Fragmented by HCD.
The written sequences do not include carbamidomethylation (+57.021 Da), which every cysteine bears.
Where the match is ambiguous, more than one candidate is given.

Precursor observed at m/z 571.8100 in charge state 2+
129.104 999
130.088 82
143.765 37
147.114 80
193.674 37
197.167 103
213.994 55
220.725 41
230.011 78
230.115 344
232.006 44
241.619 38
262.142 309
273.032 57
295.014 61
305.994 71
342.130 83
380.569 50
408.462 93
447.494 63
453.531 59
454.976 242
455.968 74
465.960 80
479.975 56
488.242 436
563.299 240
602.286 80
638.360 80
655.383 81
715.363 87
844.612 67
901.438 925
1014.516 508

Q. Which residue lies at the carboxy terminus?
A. Lysine, i.e. K.

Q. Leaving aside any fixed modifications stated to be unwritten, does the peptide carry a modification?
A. Nope.

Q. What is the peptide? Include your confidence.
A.
  KIGELNPEDK	0.99

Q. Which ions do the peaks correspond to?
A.
ion	m/z
y1-H2O	129.104
y1-NH3	130.088
y1	147.114
y2	262.142
int PED	342.130
y4	488.242
parent-NH3²⁺	563.299
y5	602.286
b6-NH3	638.360
b6	655.383
y6	715.363
y8	901.438
y9	1014.516

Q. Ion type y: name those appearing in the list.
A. y1, y2, y4, y5, y6, y8 and y9.

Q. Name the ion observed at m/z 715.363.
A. Ion: y6. m/z: 715.363. Corresponds to the last 6 residues (LNPEDK), charge 1+.